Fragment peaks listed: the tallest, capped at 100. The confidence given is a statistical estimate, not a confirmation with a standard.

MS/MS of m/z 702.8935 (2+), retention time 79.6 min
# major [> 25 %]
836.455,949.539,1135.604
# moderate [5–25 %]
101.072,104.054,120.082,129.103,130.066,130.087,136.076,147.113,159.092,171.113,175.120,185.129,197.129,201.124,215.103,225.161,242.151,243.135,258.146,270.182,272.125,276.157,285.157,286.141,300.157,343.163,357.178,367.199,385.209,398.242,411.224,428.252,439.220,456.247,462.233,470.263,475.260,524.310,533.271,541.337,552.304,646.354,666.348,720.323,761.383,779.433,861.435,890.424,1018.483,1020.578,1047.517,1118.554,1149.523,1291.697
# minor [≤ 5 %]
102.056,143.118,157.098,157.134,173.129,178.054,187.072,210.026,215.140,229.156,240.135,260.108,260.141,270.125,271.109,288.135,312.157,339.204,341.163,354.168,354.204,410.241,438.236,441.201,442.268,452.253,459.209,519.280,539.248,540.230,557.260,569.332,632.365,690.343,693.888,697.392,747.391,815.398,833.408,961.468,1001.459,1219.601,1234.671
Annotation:
y7: 836.455
y10: 1135.604
y8: 949.539
y9: 1020.578
b2: 171.113
b5: 456.247
y3: 439.220
internal DALG: 357.178
y5: 666.348
b4: 385.209
a5: 428.252
y6: 779.433
internal GVDA: 343.163
internal GVD: 272.125
y12: 1291.697
y1: 147.113
y1-H2O: 129.103
internal VDA: 286.141
Imm-Y: 136.076
b3: 270.182
y2: 276.157
y12²⁺: 646.354
internal ALG: 242.151
internal DAL: 300.157
y4: 552.304
internal GLN: 285.157
internal VD: 215.103
y2-H2O: 258.146
internal AL: 185.129
y1-NH3: 130.087
a6: 541.337
internal LGLN: 398.242
b4-H2O: 367.199
b5-H2O: 438.236
b6: 569.332
internal GV: 157.098
internal DA: 187.072
Imm-E: 102.056
internal AL-CO: 157.134
y11: 1234.671
p-H2O²⁺: 693.888
a2: 143.118
Best hit: LGVDALGLNIYEK
Reliability: high, 99%
Chemical formula: C64H105N15O20
Monoisotopic mass: 1403.7660 Da
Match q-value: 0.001
Neutral mass: 1403.772 Da
Peptide ends: one end was not made by the enzyme
Residues the ladder does not order: none

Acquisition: Recorded for this sample: organism: Montipora capitata; material: skeletal matrix; treatment: non-bleached. Proteins were cut into peptides with trypsin. Data were collected with HCD fragmentation on Q Exactive.